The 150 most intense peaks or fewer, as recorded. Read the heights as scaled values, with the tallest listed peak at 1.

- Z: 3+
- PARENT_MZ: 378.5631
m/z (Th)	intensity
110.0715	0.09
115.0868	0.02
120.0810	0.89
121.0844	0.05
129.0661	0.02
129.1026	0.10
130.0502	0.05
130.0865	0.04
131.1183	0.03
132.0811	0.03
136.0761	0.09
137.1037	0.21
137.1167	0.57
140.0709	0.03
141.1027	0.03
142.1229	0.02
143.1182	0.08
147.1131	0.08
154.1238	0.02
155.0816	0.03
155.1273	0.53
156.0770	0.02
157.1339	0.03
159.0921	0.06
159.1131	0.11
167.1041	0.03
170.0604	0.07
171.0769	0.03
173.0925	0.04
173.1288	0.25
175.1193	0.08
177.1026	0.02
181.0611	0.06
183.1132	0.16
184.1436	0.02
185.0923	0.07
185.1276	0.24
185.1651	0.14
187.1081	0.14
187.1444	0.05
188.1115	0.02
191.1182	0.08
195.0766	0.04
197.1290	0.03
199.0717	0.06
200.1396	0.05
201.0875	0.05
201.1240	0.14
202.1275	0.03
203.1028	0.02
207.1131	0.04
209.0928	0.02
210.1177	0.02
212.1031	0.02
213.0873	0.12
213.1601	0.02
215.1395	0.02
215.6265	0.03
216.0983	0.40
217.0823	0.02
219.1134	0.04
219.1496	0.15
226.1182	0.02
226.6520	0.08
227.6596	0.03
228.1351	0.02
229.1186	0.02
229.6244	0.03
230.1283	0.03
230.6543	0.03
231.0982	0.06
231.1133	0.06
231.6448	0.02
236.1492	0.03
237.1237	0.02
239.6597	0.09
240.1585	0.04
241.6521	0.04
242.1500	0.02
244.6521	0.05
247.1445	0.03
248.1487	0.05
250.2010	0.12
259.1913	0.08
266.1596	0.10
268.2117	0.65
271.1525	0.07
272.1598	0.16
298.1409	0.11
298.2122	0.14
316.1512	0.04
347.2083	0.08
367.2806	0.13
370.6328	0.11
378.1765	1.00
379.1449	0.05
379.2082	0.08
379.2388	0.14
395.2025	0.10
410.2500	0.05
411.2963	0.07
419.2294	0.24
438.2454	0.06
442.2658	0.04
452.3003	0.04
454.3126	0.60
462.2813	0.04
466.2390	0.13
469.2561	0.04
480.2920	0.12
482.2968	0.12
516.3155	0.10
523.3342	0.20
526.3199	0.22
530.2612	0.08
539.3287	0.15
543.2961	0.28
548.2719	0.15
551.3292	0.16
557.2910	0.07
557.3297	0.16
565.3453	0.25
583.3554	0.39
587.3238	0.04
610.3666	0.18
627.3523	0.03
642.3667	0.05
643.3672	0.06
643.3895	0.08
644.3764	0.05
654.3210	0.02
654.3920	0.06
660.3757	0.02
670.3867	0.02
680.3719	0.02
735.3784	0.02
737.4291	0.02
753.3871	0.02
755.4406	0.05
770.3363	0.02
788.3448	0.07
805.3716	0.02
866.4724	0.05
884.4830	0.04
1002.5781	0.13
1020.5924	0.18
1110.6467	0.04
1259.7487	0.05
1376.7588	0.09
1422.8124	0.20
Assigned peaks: 155.1273 is y1+ +K(+8) | 268.2117 is y2+ +L | 367.2806 is y3+ +V | 184.1436 is y3++ | 454.3126 is y4+ +S | 227.6596 is y4++ | 583.3554 is y5+ +E | 654.3920 is y6+ +A | 755.4406 is y7+ +T | 884.4830 is y8+ +E | 1020.5924 is y9+ +K(+8) | 250.2010 is b2+ +LK(+8) | 480.2920 is b4+ +ET | 551.3292 is b5+ +A | 680.3719 is b6+ +E | 866.4724 is b8+ +SV | 137.1167 is y1-H2O+ | 219.1496 is y4-NH3++ | 565.3453 is y5-H2O+ | 737.4291 is y7-H2O+ | 1002.5781 is y9-H2O+ | 462.2813 is b4-H2O+ | 231.6448 is b4-H2O++ | 452.3003 is a4+ | 523.3342 is a5+ | 298.1409 is int ESV-H2O | 316.1512 is int ESV | 438.2454 is int K(+8)ETA
ID: LK(+8)ETAESVLK(+8), probability 0.99
PTMs: a heavy SILAC label on K2 and a heavy SILAC label on K10 | Chemical formula: C37[13C]12H88N8[15N]4O17 | Calculated mass: 1132.6674 Da | Precursor mass error: +0.0 ppm | Share of listed intensity explained: 31% | Bond coverage: 9 of 9 | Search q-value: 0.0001 | Protein match: Heat shock 70 kDa protein 4 (HSPA4, P34932) | Measured neutral mass: 1132.667 Da

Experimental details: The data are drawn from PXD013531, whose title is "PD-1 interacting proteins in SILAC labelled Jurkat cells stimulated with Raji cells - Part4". Sample species: Homo sapiens. Peptides were generated by digestion with trypsin. The spectra were recorded on Orbitrap Fusion Lumos. Charge deconvolution was applied to those fragments whose charge was readable.